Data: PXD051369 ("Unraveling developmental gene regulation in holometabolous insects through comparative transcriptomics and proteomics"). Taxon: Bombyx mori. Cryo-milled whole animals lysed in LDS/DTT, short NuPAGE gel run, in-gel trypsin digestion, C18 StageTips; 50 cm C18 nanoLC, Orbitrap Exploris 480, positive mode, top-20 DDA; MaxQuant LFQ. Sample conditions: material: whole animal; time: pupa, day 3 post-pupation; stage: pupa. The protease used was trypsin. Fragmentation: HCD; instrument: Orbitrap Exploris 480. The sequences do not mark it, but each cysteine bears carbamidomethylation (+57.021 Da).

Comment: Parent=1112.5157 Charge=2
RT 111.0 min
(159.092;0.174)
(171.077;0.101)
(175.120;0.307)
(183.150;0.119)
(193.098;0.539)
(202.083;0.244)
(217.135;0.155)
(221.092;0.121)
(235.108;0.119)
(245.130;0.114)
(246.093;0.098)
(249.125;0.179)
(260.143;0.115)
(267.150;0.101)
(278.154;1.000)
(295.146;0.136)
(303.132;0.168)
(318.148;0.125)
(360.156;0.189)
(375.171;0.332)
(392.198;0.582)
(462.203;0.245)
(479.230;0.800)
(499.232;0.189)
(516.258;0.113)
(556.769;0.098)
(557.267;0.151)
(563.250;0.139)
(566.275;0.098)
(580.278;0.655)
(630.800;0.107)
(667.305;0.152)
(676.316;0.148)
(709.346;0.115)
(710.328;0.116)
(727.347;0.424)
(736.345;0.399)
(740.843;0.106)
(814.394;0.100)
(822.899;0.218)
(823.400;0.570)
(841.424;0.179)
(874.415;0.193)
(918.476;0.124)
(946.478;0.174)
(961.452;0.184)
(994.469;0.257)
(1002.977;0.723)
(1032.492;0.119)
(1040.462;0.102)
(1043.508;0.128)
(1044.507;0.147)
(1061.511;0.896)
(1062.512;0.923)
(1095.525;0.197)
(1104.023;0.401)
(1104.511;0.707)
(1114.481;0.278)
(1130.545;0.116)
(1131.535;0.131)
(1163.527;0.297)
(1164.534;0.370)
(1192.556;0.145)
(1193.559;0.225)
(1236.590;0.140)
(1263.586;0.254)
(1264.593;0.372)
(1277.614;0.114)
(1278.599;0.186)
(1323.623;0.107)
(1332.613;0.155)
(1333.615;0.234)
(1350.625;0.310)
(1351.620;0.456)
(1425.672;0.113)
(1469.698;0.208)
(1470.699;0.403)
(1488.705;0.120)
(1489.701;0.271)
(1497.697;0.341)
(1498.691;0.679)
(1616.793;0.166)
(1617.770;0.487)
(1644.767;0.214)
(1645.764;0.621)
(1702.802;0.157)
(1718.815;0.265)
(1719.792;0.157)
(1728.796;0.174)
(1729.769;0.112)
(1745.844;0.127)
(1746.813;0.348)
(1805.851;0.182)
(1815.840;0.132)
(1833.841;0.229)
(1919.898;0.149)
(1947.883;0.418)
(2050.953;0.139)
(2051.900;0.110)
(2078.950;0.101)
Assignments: 278.15 = y2 +MK | 392.20 = y3 +N | 479.23 = y4 +S | 580.28 = y5 +T | 727.35 = y6 +F | 874.42 = y7 +F | 961.45 = y8 +S | 1032.49 = y9 +A | 1163.53 = y10 +M | 1488.71 = y13 +PID | 822.90 = y14^2 +R | 221.09 = b2 +GY | 318.15 = b3 +P | 736.35 = b6 +FDR | 946.48 = b8 +PI | 1061.51 = b9 +D | 1192.56 = b10 +M | 1263.59 = b11 +A | 1350.63 = b12 +S | 1497.70 = b13 +F | 1644.77 = b14 +F | 260.14 = y2-18 | 375.17 = y3-17 | 462.20 = y4-17 | 563.25 = y5-17 | 709.35 = y6-18 | 710.33 = y6-17 | 1470.70 = y13-18 | 814.39 = y14-17^2 | 1043.51 = b9-18 | 1332.61 = b12-18 | 667.31 = b12-17^2 | 740.84 = b13-17^2 | 1728.80 = b15-17 | 193.10 = a2 | 1469.70 = a13 | 202.08 = int(SN) | 217.14 = int(PF-28) | 235.11 = int(SF) | 245.13 = int(PF) | 246.09 = int(NM) | 249.13 = int(FT) | 267.15 = int(FF-28) | 295.15 = int(FF) | 303.13 = int(TSN) | 360.16 = int(PFD) | 516.26 = int(PFDR) | 1044.51 = b9-18+i | 1062.51 = b9+i | 1164.53 = y10+i | 1264.59 = b11+i | 1333.62 = b12-18+i | 1351.62 = b12+i
ID: GYPFDRPIDMASFFTSNMK 99%
Error: +1.8 ppm
Bond coverage: 14 of 18
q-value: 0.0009
Neutral mass: 2223.017 Da
Specificity: one end was not made by the enzyme